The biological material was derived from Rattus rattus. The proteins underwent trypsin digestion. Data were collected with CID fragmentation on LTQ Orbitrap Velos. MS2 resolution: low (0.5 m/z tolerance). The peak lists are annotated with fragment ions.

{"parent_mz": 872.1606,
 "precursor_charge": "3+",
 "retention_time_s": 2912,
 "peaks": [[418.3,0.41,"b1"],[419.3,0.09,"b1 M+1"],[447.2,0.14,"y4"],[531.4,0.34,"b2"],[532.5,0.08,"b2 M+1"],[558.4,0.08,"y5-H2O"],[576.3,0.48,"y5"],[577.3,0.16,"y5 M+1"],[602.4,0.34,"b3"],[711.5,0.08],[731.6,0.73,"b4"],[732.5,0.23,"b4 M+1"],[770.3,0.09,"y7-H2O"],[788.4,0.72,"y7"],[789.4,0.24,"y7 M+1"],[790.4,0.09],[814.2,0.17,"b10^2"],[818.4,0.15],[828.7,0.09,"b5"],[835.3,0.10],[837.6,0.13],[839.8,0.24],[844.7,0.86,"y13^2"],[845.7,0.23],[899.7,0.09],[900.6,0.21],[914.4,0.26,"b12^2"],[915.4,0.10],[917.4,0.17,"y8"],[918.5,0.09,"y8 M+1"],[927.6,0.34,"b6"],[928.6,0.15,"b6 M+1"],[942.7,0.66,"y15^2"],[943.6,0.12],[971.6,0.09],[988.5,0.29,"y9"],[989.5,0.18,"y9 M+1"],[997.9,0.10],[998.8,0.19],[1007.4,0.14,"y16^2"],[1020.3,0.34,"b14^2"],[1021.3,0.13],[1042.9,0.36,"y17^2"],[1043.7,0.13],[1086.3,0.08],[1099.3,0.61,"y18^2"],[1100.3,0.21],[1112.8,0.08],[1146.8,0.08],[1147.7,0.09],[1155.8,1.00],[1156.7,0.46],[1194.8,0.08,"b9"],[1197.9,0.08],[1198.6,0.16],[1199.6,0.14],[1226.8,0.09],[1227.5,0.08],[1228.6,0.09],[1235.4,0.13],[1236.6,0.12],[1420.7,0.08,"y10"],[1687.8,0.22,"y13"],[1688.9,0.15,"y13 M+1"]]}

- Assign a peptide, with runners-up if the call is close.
    [iTRAQ8plex]-LLAEPVPGIK[iTRAQ8plex]AEPDESNAR	very strong